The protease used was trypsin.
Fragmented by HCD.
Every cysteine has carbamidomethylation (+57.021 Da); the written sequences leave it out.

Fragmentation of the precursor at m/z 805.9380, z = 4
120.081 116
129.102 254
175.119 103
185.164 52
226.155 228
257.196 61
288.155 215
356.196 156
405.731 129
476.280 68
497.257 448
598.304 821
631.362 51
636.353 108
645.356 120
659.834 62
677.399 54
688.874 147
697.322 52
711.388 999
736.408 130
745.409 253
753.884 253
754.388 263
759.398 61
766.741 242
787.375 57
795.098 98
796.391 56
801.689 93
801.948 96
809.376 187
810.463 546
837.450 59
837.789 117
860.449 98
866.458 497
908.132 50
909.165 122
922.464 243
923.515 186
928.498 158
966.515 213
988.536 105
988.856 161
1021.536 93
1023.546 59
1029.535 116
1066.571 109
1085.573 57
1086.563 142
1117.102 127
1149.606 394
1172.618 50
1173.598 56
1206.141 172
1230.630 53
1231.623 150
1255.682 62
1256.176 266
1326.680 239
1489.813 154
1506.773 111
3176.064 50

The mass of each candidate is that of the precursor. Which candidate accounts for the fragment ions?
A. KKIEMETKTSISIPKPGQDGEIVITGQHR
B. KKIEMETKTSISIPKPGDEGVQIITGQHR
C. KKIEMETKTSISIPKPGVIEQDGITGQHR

KKIEMETKTSISIPKPGQDGEIVITGQHR, candidate A.

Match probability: 0.99
Assignments:
129.102  b2 2+
175.119  y1
226.155  internal PK
257.196  b2
288.155  internal SIS
356.196  y6 2+
405.731  y7 2+
497.257  y4
598.304  y5
636.353  b11-H2O 2+
645.356  b11 2+
688.874  b12 2+
711.388  y6
736.408  b13-H2O 2+
745.409  b13 2+
753.884  y14 2+
754.388  y14 2+ isotope
759.398  b6
766.741  b21 3+
801.689  precursor-NH3 4+
810.463  y7
837.450  b23 3+
837.789  b23 3+ isotope
860.449  b7
866.458  y16 2+
908.132  y25 3+
966.515  y18 2+
988.536  b8
988.856  y27 3+
1066.571  y20 2+
1117.102  y21 2+
1149.606  b21 2+
1172.618  y22-NH3 2+
1206.141  b22 2+
1255.682  b23 2+
1489.813  b13
1506.773  y14